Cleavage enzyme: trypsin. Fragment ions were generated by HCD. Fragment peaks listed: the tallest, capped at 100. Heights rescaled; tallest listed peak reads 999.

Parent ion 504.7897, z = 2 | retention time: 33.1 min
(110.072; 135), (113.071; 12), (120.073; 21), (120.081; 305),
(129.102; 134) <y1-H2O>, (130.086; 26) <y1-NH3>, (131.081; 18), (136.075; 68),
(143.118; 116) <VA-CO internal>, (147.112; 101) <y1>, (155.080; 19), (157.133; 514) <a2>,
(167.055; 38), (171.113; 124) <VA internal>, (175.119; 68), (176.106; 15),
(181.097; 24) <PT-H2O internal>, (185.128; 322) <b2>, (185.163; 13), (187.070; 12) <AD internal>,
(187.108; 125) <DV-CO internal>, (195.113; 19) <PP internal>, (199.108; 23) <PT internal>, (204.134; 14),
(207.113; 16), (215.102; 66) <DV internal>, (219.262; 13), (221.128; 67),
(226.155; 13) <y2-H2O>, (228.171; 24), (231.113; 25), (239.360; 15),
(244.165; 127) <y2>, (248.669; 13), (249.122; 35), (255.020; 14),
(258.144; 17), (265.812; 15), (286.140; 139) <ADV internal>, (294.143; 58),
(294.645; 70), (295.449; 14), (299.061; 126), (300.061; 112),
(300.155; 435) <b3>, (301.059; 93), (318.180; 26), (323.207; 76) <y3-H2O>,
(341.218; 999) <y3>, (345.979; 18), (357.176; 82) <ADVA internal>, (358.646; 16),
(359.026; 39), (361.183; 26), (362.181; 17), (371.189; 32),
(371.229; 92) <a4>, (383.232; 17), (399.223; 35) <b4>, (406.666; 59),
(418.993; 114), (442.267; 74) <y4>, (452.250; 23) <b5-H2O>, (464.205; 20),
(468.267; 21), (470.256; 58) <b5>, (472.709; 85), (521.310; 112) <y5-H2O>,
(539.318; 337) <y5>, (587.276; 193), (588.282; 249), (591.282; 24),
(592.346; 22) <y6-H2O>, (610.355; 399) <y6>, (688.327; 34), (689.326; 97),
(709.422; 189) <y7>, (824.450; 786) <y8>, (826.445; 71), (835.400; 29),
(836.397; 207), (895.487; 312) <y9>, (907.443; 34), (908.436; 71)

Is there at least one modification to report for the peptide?
Modifications to report: none.

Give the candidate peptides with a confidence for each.
LADVAPTPPK - almost certain

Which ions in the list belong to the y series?
y1, y2, y3, y4, y5, y6, y7, y8 and y9.

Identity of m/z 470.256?
The ion b5 gives the peak at m/z 470.256; it corresponds to the first 5 residues (LADVA), charge 1+.

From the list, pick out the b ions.
b2, b3, b4 and b5.